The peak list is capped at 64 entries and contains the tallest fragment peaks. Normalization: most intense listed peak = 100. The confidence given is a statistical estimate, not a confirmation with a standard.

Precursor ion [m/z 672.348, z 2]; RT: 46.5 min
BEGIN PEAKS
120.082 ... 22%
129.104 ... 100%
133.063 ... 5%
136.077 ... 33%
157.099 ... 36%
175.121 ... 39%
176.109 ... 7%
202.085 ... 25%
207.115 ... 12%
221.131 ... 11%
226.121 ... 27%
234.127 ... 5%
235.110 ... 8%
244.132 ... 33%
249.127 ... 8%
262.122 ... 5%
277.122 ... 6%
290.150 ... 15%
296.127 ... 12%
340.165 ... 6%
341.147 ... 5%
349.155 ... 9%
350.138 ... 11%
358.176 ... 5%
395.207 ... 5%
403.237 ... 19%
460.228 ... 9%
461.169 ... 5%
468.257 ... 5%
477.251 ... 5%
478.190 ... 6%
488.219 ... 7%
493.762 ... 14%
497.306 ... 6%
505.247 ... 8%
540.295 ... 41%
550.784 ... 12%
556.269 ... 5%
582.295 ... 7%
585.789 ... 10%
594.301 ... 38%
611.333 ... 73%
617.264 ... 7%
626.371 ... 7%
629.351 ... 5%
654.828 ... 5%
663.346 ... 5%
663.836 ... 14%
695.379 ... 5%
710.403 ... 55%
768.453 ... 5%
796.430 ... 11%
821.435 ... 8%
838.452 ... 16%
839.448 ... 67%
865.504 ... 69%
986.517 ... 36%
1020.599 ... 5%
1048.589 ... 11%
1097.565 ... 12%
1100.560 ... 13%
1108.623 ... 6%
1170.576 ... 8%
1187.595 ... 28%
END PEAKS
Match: GVSNFEVAHLDR
Certainty: 0.99
PTMs: none
Formula: C58H90N18O19
Monoisotopic mass: 1342.6630 Da
Matched intensity: 73%
Bonds covered: 10 of 11
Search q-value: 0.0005
Protein match: Aldo/keto reductase (KII88_06155, A0AB35FZS0)
Protein's organism: Leuconostoc gelidum
Termini: one end was not made by the enzyme
Order not shown by the fragments: G1-V2
Labelled peaks:
BEGIN PEAKS
120.082 ... 22% = imm(F)
129.104 ... 100% = a2
133.063 ... 5% = ?
136.077 ... 33% = ?
157.099 ... 36% = b2
175.121 ... 39% = y1
176.109 ... 7% = ?
202.085 ... 25% = SN internal
207.115 ... 12% = ?
221.131 ... 11% = ?
226.121 ... 27% = b3-H2O
234.127 ... 5% = NF-CO internal
235.110 ... 8% = ?
244.132 ... 33% = b3
249.127 ... 8% = FE-CO internal
262.122 ... 5% = NF internal
277.122 ... 6% = FE internal
290.150 ... 15% = y2
296.127 ... 12% = ?
340.165 ... 6% = b4-H2O
341.147 ... 5% = b4-NH3
349.155 ... 9% = SNF internal
350.138 ... 11% = ?
358.176 ... 5% = b4
395.207 ... 5% = ?
403.237 ... 19% = y3
460.228 ... 9% = ?
461.169 ... 5% = ?
468.257 ... 5% = ?
477.251 ... 5% = a5
478.190 ... 6% = ?
488.219 ... 7% = b5-NH3
493.762 ... 14% = y8(2+)
497.306 ... 6% = ?
505.247 ... 8% = b5
540.295 ... 41% = y4
550.784 ... 12% = y9(2+)
556.269 ... 5% = ?
582.295 ... 7% = ?
585.789 ... 10% = y10-NH3(2+)
594.301 ... 38% = y10(2+)
611.333 ... 73% = y5
617.264 ... 7% = b6-NH3
626.371 ... 7% = ?
629.351 ... 5% = ?
654.828 ... 5% = ?
663.346 ... 5% = precursor-H2O(2+)
663.836 ... 14% = precursor-NH3(2+)
695.379 ... 5% = ?
710.403 ... 55% = y6
768.453 ... 5% = ?
796.430 ... 11% = ?
821.435 ... 8% = y7-H2O
838.452 ... 16% = ?
839.448 ... 67% = y7
865.504 ... 69% = ?
986.517 ... 36% = y8
1020.599 ... 5% = ?
1048.589 ... 11% = ?
1097.565 ... 12% = ?
1100.560 ... 13% = y9
1108.623 ... 6% = ?
1170.576 ... 8% = y10-NH3
1187.595 ... 28% = y10
END PEAKS

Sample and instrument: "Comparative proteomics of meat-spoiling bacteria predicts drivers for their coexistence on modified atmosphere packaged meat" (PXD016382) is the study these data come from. Recorded for this sample: material: bacterial cells; medium: meat simulation medium; time: exponential growth phase. For digestion, trypsin was used. Measured on Q Exactive HF-X (HCD).